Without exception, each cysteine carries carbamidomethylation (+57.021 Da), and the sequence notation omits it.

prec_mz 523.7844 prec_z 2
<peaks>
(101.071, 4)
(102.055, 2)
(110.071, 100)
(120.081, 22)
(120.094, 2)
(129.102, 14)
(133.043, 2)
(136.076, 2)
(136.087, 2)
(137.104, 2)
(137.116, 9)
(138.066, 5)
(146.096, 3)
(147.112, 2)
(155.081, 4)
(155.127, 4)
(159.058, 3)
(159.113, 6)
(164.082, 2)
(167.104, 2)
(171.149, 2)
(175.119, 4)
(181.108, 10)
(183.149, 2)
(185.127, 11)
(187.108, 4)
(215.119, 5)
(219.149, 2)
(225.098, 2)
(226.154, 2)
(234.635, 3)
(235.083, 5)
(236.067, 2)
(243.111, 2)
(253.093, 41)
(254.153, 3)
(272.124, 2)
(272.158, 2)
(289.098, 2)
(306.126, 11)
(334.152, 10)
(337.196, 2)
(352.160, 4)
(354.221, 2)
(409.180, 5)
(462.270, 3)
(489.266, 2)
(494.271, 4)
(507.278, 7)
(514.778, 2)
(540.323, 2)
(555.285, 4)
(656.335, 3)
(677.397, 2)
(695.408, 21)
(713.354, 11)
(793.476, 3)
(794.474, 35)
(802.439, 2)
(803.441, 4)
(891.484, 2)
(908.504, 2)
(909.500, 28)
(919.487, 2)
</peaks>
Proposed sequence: HDVGLPGVSR(+10.01) (confidence 99%)
PTMs: a heavy SILAC label on R10
Elemental formula: C38[13C]6H73N11[15N]4O14
Precursor error: -0.2 ppm
Protein match: Nucleolar protein 14 (NOP14, P78316)
Protein positions: 50-59
Protein's organism: Homo sapiens
Neutral mass: 1045.554 Da
Order not fixed by the main ion series: L5-V8
Interpreted peaks:
<peaks>
(101.071, 4) = ?
(102.055, 2) = ?
(110.071, 100) = Imm-H
(120.081, 22) = ?
(120.094, 2) = ?
(129.102, 14) = ?
(133.043, 2) = ?
(136.076, 2) = ?
(136.087, 2) = ?
(137.104, 2) = ?
(137.116, 9) = ?
(138.066, 5) = ?
(146.096, 3) = ?
(147.112, 2) = ?
(155.081, 4) = internal-PG
(155.127, 4) = ?
(159.058, 3) = ?
(159.113, 6) = internal-VS-28
(164.082, 2) = ?
(167.104, 2) = ?
(171.149, 2) = ?
(175.119, 4) = ?
(181.108, 10) = ?
(183.149, 2) = ?
(185.127, 11) = y1
(187.108, 4) = internal-VS
(215.119, 5) = ?
(219.149, 2) = ?
(225.098, 2) = a2
(226.154, 2) = ?
(234.635, 3) = ?
(235.083, 5) = b2-18
(236.067, 2) = ?
(243.111, 2) = ?
(253.093, 41) = b2
(254.153, 3) = ?
(272.124, 2) = internal-DVG
(272.158, 2) = y2
(289.098, 2) = ?
(306.126, 11) = ?
(334.152, 10) = b3-18
(337.196, 2) = ?
(352.160, 4) = b3
(354.221, 2) = ?
(409.180, 5) = b4
(462.270, 3) = ?
(489.266, 2) = ?
(494.271, 4) = ?
(507.278, 7) = ?
(514.778, 2) = precursor-18^2
(540.323, 2) = ?
(555.285, 4) = ?
(656.335, 3) = ?
(677.397, 2) = y7-18
(695.408, 21) = y7
(713.354, 11) = ?
(793.476, 3) = ?
(794.474, 35) = y8
(802.439, 2) = ?
(803.441, 4) = ?
(891.484, 2) = y9-18
(908.504, 2) = ?
(909.500, 28) = y9
(919.487, 2) = ?
</peaks>

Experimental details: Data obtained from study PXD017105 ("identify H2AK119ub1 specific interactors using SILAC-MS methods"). The sample is from Homo sapiens. Recorded for this sample: strain: HEK293T; material: nuclear extract pull-down; extract: mononucleosome pull-down, in-gel digest; bait: H2AK119ub1 mononucleosome and unmodified H2A mononucleosome mixed. Enzymatic digestion was performed using trypsin. Peptides were fragmented with HCD and the spectra were recorded on Q Exactive.